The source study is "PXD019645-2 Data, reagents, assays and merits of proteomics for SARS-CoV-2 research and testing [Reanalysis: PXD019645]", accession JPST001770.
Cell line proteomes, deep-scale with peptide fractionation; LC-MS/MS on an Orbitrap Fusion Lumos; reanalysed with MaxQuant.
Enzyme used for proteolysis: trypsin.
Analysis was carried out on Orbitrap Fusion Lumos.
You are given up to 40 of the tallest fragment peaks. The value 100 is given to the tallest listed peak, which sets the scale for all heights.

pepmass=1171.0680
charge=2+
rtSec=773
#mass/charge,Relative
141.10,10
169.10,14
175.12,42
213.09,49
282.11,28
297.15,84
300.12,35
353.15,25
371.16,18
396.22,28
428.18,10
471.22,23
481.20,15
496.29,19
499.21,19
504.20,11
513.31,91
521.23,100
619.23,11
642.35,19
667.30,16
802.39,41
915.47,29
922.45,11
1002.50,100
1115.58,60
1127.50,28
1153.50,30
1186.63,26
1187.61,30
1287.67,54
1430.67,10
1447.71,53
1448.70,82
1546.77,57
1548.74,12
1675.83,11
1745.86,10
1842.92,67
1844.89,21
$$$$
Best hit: GAPDSAPAQVC(cam)TALSLC(cam)EPLQR (almost certain)
Formula: C97H161N29O34S2
Precursor error: +0.5 ppm
Matched intensity: 73%
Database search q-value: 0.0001
Residues the ladder does not order: G1-S5, P19-Q21
What each peak is: {"y8": 1002.50, "y4": 513.31, "int. PAQ": 297.15, "y16": 1842.92, "y9": 1115.58, "y13": 1546.77, "y11": 1287.67, "y12": 1447.71, "int. PD": 213.09, "y1": 175.12, "y6": 802.39, "int. PDS": 300.12, "y7": 915.47, "int. PDS-18": 282.11, "int. PAQV": 396.22, "y10": 1186.63, "a6": 471.22, "b6": 499.21, "y5": 642.35, "y4-17": 496.29, "int. APDS": 371.16, "b8": 667.30, "b6-18": 481.20, "int. AP": 169.10, "y15": 1745.86, "b5": 428.18, "int. AP-28": 141.10, "y12-17": 1430.67}